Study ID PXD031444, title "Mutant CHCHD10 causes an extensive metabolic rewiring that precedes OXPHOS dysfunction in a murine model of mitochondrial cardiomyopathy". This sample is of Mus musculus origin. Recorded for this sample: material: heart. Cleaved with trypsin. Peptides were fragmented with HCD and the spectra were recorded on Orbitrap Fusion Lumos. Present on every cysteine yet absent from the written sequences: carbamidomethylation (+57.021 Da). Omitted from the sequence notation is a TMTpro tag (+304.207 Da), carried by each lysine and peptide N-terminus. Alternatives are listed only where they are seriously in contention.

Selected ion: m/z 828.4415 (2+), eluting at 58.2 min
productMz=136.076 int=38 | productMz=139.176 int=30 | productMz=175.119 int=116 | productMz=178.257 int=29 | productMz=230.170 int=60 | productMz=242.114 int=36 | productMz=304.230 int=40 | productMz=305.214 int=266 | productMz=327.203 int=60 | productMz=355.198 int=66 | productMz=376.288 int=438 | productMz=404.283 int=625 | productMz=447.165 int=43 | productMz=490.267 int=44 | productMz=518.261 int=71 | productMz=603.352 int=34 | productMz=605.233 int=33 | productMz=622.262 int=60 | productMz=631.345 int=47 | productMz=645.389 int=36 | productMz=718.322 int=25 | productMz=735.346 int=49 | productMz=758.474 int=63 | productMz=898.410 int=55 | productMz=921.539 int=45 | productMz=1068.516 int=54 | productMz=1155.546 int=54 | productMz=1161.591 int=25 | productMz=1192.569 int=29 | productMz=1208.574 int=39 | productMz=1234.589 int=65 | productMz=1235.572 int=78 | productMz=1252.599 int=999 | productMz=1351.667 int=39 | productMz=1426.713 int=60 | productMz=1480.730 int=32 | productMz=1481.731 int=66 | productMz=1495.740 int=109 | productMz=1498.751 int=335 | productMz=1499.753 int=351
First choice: VPSGLYLGTCER 0.99
Molecular formula: C66[13C]7H119N17[15N]2O22S
Theoretical neutral mass: 1654.8673 Da
Explained intensity: 71%
Cleavages seen: 8 of 11
Protein: Basement membrane-specific heparan sulfate proteoglycan core protein (Hspg2, Q05793)
Taxon: Mus musculus
Peaks accounted for: y11 = 1252.60, b1 = 404.28, a1 = 376.29, intact tag = 305.21, y1 = 175.12, y11-NH3 = 1235.57, int(PSGLY) = 518.26, int(PSGL) = 355.20, y11-H2O = 1234.59, b5 = 758.47, y5 = 622.26, y7 = 898.41, y9 = 1068.52, y10 = 1155.55, y6 = 735.35, int(PSGLYL) = 631.35, b6 = 921.54, y3-NH3 = 447.17, imm Y = 136.08, int(PSG) = 242.11, b4 = 645.39, y5-NH3 = 605.23, y6-NH3 = 718.32